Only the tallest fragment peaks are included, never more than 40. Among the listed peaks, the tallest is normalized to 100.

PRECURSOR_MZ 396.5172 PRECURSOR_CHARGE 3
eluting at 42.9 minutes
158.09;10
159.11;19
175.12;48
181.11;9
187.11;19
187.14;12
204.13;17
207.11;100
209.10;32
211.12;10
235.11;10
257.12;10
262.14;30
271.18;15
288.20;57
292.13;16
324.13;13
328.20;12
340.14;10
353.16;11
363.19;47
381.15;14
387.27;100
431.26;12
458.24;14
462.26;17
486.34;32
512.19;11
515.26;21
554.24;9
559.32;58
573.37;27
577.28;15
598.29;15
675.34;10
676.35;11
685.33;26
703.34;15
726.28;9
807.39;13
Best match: GDAHMVDVTDK
Chance of being right: 99%
Modifications: none
Elemental formula: C48H78N14O19S
Calculated mass: 1186.5288 Da
Error: +0.8 ppm
Explained intensity: 19%
From protein: Cyclic pyranopterin monophosphate synthase (moaC, Q5LRH6)
Location: 10-20
Protein's organism: Ruegeria pomeroyi
Order taken from the database: G1-H4, D10-K11
Ion assignments: [(262.14, "y2"), (353.16, "a4"), (363.19, "y3"), (381.15, "b4"), (462.26, "y4"), (512.19, "b5"), (577.28, "y5"), (676.35, "y6"), (726.28, "b7"), (807.39, "y7")]
Probably co-isolated: ARTEGTSVVLR [z=3] - y1 175.12, y2 288.20, y3 387.27, b4 458.24, y4 486.34, b5 515.26, y5 573.37, b7 703.34

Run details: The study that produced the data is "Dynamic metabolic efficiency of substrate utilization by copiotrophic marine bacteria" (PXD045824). The study covers Alteromonas macleodii and Ruegeria pomeroyi DSS-3. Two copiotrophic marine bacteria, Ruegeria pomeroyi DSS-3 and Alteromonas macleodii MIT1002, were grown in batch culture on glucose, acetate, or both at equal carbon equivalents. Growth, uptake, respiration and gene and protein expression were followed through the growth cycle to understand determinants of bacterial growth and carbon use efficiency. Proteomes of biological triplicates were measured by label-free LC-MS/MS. The peptides come from proteins digested with trypsin. For these measurements the instrument was Orbitrap Fusion.